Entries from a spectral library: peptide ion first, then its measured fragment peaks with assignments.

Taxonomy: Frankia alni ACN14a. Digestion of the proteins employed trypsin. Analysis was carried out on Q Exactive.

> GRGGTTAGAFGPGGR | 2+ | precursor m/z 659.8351
1162.56[214]
1150.56[441]
1144.55[258] b14
1116.55[55] a14
1105.54[875] y13
1087.54[78] b13
1048.52[65] y12
991.49[62] y11
933.45[642] b11
905.46[54] a11
890.45[394] y10
883.00[174]
876.43[468] b10
868.43[53]
848.44[334] a10
789.40[495] y9
729.37[318] b9
718.36[712] y8
701.37[152] a9
650.83[784] precursor-H2O^2+
642.31[1000]
637.82[757]
637.33[66]
631.33[68] y14^2+
630.31[60]
628.81[147]
625.34[60]
624.31[391]
622.81[178] y14-NH3^2+
601.79[271]
601.30[58] b7
590.30[277] y6
573.28[129] y6-NH3
566.27[70]
514.29[56]
452.22[137]
451.73[54]
443.24[370] y5
426.21[437] y5-NH3
418.27[54]
415.22[71]
409.18[53]
397.21[148]
386.21[195] y4
369.19[458] y4-NH3
326.18[144]
323.68[158]
323.17[139]
246.18[63]
229.13[63]
215.10[59]
214.13[483] b2
197.10[606] b2-NH3
187.11[203]
175.12[809] y1
172.11[164]
169.10[160]
165.03[94]
158.09[127] y1-NH3
155.08[120] GP internal
141.10[329]
120.08[70] immonium F
115.09[67]
112.09[219] immonium R-NH3
ID confidence: secure

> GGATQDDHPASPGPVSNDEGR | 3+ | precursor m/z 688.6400
1282.60[279] y13
1191.51[262] b13
1114.52[124] y11
1037.43[243] b11
1027.48[398] y10
1019.42[180] b11-H2O
1006.40[51]
1002.43[46]
955.95[62]
950.40[43] b10
939.91[158] y18^2+
930.43[370] y9
889.89[60]
880.89[215] y17-NH3^2+
880.37[50] y17-H2O^2+
873.41[353] y8
852.35[43]
842.39[53]
825.36[121] y16^2+
782.31[173] b8
777.35[70]
776.36[345] y7
768.34[46]
765.30[44]
710.33[45] y14^2+
677.28[1000] y6
660.34[46]
641.80[55] y13^2+
597.23[42]
590.25[158] y5
578.74[36]
557.76[69] y11^2+
515.23[37]
514.24[451] y10^2+
476.21[56] y4
465.72[33] y9^2+
460.24[34]
443.14[39]
437.21[427] y8^2+
368.12[54] DDH internal
363.02[40]
361.18[218] y3
361.03[34]
287.13[128] b4
269.12[107] b4-H2O
259.14[45] a4
253.09[47] DH internal
235.12[34] HP internal
232.14[110] y2
186.09[170] b3
175.12[131] y1
173.09[44] AT internal
169.13[255]
158.09[46] a3
155.08[61] PG internal
ID confidence: secure

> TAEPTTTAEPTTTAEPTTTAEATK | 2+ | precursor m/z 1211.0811
1821.87[55]
1820.89[88] y18
1719.84[161] y17
1648.79[178] y16
1630.76[70] y16-H2O
1519.75[1000] y15
1502.72[25] y15-NH3
1501.74[98] y15-H2O
1422.67[44] y14
1321.65[56] y13
1220.60[107] y12
1201.55[24] b12
1119.55[102] y11
1072.52[17]
1060.51[64] y21^2+
1048.51[108] y10
1030.50[18] y10-H2O
919.47[445] y9
902.41[130] b9
884.40[118] b9-H2O
866.38[56]
773.37[87] b8
755.36[91] b8-H2O
737.35[68]
730.32[46]
721.37[25] y7
712.32[20]
702.33[61] b7
684.32[72] b7-H2O
672.32[20]
666.31[58]
620.33[17] y6
601.28[288] b6
601.18[18]
583.27[142] b6-H2O
573.29[28] a6
565.26[138]
539.24[20]
519.28[24] y5
500.24[22] b5
494.22[29]
482.22[26] b5-H2O
476.21[17]
472.24[62] a5
456.21[17]
454.23[56]
448.24[29] y4
436.22[44]
403.18[26] TTAE internal
401.20[20]
399.19[18] b4
393.17[20]
383.19[67]
365.18[25]
302.93[17]
302.13[71] b3
300.15[25] PTT internal
282.15[99] PTT-H2O internal
264.13[47]
256.13[17]
248.16[27] y2
199.11[26] PT internal
181.10[22] PT-H2O internal
173.09[53] b2
ID confidence: secure

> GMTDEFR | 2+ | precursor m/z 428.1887
684.37[130]
677.29[51]
667.31[220] y5
644.41[71]
595.32[113]
573.29[94]
566.26[147] y4
494.28[57]
474.27[152]
451.23[233] y3
423.23[51]
413.23[79]
403.23[50]
390.67[65] y6-H2O^2+
359.03[542]
353.22[97]
341.02[70]
322.68[85]
322.19[249] y2
305.16[50] y2-NH3
261.13[47]
253.12[55]
236.14[42]
233.13[121]
225.10[52]
217.08[57]
215.14[44]
213.16[48]
208.95[47]
201.12[85]
197.13[70]
189.07[129] b2
187.14[68]
185.17[249]
175.12[519] y1
173.13[94]
171.11[171]
169.13[94]
167.06[117]
161.07[420] a2
158.09[95] y1-NH3
149.04[61]
147.11[46]
145.10[77]
143.12[689]
136.08[55]
129.10[128]
120.08[77] immonium F
113.07[879]
112.09[88] immonium R-NH3
110.07[177]
104.05[149] immonium M
102.06[59] immonium E
100.08[43]
98.98[77]
91.06[102]
86.10[1000]
84.08[64]
84.05[80] immonium E-H2O
75.06[64]
74.06[187] immonium T
73.05[58]
72.08[443]
70.07[300]
ID confidence: secure

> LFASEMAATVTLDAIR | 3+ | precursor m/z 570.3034
1143.64[41]
1101.69[32]
1030.59[49] y10
1012.58[109] y10-H2O
959.56[103] y9
941.54[107] y9-H2O
904.43[57] b9-H2O
888.52[198] y8
806.46[35]
787.47[274] y7
750.35[70] b7
743.43[75]
732.34[33] b7-H2O
688.40[1000] y6
679.31[65] b6
661.30[45] b6-H2O
628.32[58]
603.31[32]
587.35[368] y5
551.34[87]
548.28[47]
490.20[41]
474.27[468] y4
472.18[49]
457.24[42] y4-NH3
452.72[33]
419.16[65] ASEM internal
401.21[42]
401.15[39]
359.24[316] y3
357.25[39]
348.12[44] SEM internal
332.20[39] b3
288.20[59] y2
288.12[91] ASE internal
284.20[39]
283.14[44]
272.17[33]
271.18[43] y2-NH3
270.11[78] ASE-H2O internal
261.16[217] b2
261.09[32] EM internal
233.16[508] a2
229.12[37] LD internal
226.12[35]
217.08[52] SE internal
215.14[78] TL internal
213.16[33]
201.12[125] TV internal
199.18[39]
197.13[38] TL-H2O internal
187.14[143] TL-CO internal
185.16[68]
185.13[38] AI internal
175.12[282] y1
173.13[184] TV-CO internal
171.11[36]
169.13[44]
159.09[82]
159.08[49] AS internal
143.12[38]
136.08[84]
129.10[48]
120.08[472] immonium F
ID confidence: secure